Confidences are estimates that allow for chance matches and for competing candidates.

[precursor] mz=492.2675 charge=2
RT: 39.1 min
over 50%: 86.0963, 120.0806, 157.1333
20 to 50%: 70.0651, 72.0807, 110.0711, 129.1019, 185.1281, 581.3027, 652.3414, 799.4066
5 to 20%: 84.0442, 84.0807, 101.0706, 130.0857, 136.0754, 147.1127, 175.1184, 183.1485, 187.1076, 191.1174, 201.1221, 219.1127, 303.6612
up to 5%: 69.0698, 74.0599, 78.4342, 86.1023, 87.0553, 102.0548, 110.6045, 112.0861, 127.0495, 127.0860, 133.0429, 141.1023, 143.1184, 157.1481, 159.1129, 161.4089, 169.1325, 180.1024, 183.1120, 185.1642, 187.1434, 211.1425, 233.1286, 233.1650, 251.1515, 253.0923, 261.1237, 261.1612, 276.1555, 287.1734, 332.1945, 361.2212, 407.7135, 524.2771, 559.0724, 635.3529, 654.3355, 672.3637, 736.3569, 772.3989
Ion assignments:
y1+ +R: 175.1184
y2+ +K[Carboxymethyl]: 361.2212
y3+ +Y: 524.2771
y4+ +G: 581.3027
y5+ +A: 652.3414
y6+ +F: 799.4066
b2+ +AI: 185.1281
b3+ +F: 332.1945
a2+: 157.1333
int. FA-CO: 191.1174
int. FA: 219.1127
int. IF-CO: 233.1650
int. IF: 261.1612
imm L/I: 86.0963
imm R-NH3: 112.0861
imm F: 120.0806
imm Y: 136.0754
Proposed sequence: AIFAGYK[Carboxymethyl]R - moderate
Measured neutral mass: 982.520 Da

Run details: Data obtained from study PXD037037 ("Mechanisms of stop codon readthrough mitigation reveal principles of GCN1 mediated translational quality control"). Species listed for the study: Caenorhabditis elegans and Homo sapiens. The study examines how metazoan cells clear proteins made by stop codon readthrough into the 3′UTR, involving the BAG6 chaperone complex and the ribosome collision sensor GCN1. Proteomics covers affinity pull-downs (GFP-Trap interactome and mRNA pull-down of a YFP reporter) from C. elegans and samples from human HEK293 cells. Digested with trypsin. The spectra come from Q Exactive HF, and fragmentation was by HCD.